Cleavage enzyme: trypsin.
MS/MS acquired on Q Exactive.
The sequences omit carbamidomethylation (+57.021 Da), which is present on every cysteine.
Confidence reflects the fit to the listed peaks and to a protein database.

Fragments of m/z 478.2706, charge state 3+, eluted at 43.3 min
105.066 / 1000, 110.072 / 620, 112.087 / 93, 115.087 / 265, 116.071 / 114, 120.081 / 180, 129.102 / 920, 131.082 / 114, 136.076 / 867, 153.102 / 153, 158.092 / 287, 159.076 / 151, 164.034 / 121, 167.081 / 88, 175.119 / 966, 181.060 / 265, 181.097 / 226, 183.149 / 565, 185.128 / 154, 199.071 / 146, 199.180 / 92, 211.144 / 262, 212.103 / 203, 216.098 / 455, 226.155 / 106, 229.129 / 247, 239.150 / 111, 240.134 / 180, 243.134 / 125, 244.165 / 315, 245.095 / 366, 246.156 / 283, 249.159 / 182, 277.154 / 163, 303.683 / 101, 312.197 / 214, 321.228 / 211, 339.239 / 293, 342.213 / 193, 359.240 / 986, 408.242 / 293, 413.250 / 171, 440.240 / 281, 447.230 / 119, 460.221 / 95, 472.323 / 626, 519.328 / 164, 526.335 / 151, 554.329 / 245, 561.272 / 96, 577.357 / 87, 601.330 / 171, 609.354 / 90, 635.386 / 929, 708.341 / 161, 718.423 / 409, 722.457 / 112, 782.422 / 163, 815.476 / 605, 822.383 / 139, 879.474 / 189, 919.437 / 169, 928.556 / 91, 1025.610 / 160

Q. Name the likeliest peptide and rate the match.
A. SQKPLPM(+15.99)YILAR, 0.99

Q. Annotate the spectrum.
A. 112.087 imm R-17; 136.076 imm Y; 158.092 y1-17; 175.119 y1; 199.071 b2-17; 216.098 b2; 229.129 y2-17; 246.156 y2; 339.239 int KPL; 342.213 y3-17; 359.240 y3; 408.242 y7-64^2; 440.240 y7^2; 472.323 y4; 526.335 a5; 554.329 b5; 577.357 y10-64^2; 609.354 y10^2; 635.386 y5; 718.423 y6-64; 782.422 y6; 815.476 y7-64; 879.474 y7; 928.556 y8-64; 1025.610 y9-64

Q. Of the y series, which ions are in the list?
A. y1, y2, y3, y4, y5, y6, y7 and y10.

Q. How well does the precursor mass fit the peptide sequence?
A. Compared with the calculated m/z (478.2709), the error amounts to -0.6 ppm.